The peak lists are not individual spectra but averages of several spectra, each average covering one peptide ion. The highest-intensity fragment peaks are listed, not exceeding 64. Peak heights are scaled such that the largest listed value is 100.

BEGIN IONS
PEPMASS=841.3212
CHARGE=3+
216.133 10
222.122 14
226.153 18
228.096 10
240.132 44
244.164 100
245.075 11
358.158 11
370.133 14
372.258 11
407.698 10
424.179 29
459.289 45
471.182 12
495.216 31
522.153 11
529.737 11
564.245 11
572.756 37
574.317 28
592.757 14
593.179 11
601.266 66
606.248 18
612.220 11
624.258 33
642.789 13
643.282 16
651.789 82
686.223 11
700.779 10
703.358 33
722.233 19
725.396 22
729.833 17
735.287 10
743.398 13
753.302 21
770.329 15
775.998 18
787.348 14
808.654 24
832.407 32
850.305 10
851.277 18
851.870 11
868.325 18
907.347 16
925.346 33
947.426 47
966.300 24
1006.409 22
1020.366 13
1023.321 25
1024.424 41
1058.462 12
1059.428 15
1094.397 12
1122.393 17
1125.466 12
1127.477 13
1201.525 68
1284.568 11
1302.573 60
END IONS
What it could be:
- Q[Gln->pyro-Glu]KS[Phospho]DAEEDGVTGS[Phospho]QDEEDSKPK	99%
Formula: C94H150N26O51P2
Calculated mass: 2520.9418 Da
Intensity explained: 78%
Bond coverage: 15 of 21
Protein: Calnexin (Canx, P35564)
Protein positions: 551-572
Species: Mus musculus
Residues the ladder does not order: Q1-K2, S3-D4, A5-E6, G12-Q14, P21-K22
Assignments: internal SK at 216.133 | b2-H2O at 222.122 | y2-H2O at 226.153 | b2 at 240.132 | y2 at 244.164 | internal ED at 245.075 | y3 at 372.258 | y7-H2O++ at 407.698 | b4-H3PO4 at 424.179 | y4 at 459.289 | b5-H3PO4 at 495.216 | b4 at 522.153 | y9-NH3++ at 529.737 | y10-H3PO4++ at 572.756 | y5 at 574.317 | y11-H3PO4++ at 601.266 | b11++ at 612.220 | b6-H3PO4 at 624.258 | y12-H3PO4++ at 651.789 | y12++ at 700.779 | y6 at 703.358 | b6 at 722.233 | y14-H3PO4++ at 729.833 | b7-H3PO4 at 753.302 | y15-H3PO4++ at 787.348 | prec-H3PO4+++ at 808.654 | y7 at 832.407 | b7 at 851.277 | y16-H3PO4++ at 851.870 | b8-H3PO4 at 868.325 | b9-H3PO4 at 925.346 | y8 at 947.426 | b8 at 966.300 | b9 at 1023.321 | b10-H3PO4 at 1024.424 | y9-NH3 at 1058.462 | a10 at 1094.397 | b10 at 1122.393 | b11-H3PO4 at 1125.466 | y11-H3PO4 at 1201.525 | y12-H3PO4 at 1302.573

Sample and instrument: Material from Mus musculus was analysed. Fragmentation was done with HCD.